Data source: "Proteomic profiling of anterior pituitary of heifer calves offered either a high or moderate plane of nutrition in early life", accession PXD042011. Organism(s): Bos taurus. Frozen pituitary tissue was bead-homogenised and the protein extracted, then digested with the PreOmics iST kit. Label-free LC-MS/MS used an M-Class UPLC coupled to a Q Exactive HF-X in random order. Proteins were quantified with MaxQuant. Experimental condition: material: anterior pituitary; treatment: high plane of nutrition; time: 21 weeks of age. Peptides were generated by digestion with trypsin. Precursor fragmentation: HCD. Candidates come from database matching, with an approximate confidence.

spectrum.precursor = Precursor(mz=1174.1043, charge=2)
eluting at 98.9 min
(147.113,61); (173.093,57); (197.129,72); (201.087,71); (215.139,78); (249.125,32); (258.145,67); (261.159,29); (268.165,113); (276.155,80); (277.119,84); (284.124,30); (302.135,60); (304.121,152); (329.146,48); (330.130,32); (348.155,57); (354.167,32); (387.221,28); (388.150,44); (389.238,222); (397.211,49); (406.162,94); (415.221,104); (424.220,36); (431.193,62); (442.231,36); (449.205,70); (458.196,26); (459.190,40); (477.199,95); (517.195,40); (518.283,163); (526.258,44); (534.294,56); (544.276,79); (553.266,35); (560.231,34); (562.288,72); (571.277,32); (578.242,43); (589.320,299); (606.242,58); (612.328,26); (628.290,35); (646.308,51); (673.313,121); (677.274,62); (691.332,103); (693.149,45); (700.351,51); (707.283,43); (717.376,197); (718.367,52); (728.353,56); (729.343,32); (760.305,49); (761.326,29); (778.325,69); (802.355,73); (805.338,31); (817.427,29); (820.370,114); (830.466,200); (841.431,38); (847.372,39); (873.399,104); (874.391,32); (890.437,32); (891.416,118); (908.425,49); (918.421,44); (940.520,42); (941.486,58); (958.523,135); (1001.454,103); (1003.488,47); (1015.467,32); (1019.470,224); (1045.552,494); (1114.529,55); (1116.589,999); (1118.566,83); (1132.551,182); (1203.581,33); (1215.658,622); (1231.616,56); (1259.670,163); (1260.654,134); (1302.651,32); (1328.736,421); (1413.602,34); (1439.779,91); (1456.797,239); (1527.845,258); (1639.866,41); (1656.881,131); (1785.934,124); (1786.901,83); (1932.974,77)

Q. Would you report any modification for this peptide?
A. No.

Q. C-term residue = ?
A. Lysine (K)

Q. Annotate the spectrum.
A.
- 147.11: y1
- 276.16: y2
- 389.24: y3
- 518.28: y4
- 589.32: y5
- 717.38: y6
- 830.47: y7
- 958.52: y8
- 1045.55: y9
- 1116.59: y10
- 1215.66: y11
- 1328.74: y12
- 1456.80: y13
- 1527.85: y14
- 1656.88: y15
- 1785.93: y16
- 1932.97: y17
- 215.14: b2
- 415.22: b4
- 562.29: b5
- 691.33: b6
- 820.37: b7
- 891.42: b8
- 1019.47: b9
- 1132.55: b10
- 1231.62: b11
- 1302.65: b12
- 258.15: y2-H2O
- 700.35: y6-NH3
- 940.52: y8-H2O
- 941.49: y8-NH3
- 1439.78: y13-NH3
- 1639.87: y15-NH3
- 197.13: b2-H2O
- 268.17: b3-H2O
- 397.21: b4-H2O
- 544.28: b5-H2O
- 673.31: b6-H2O
- 802.36: b7-H2O
- 873.40: b8-H2O
- 1001.45: b9-H2O
- 1114.53: b10-H2O
- 387.22: a4
- 534.29: a5
- 173.09: int TA
- 201.09: int AE
- 249.13: int EF-CO
- 277.12: int EF
- 284.12: int TAE-H2O
- 302.14: int TAE
- 329.15: int EAQ
- 330.13: int EEA
- 348.16: int AEF
- 388.15: int EFE-H2O
- 406.16: int EFE
- 442.23: int EAQL
- 449.21: int TAEF
- 477.20: int AEFE

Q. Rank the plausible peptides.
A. LTAEFEEAQLVASQLQAELEK
ID confidence: secure

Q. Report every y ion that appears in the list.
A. y1, y2, y3, y4, y5, y6, y7, y8, y9, y10, y11, y12, y13, y14, y15, y16 and y17.

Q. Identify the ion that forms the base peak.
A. The signal at m/z 1116.589 corresponds to y10, namely the last 10 residues (ASQLQAELEK), charge 1+.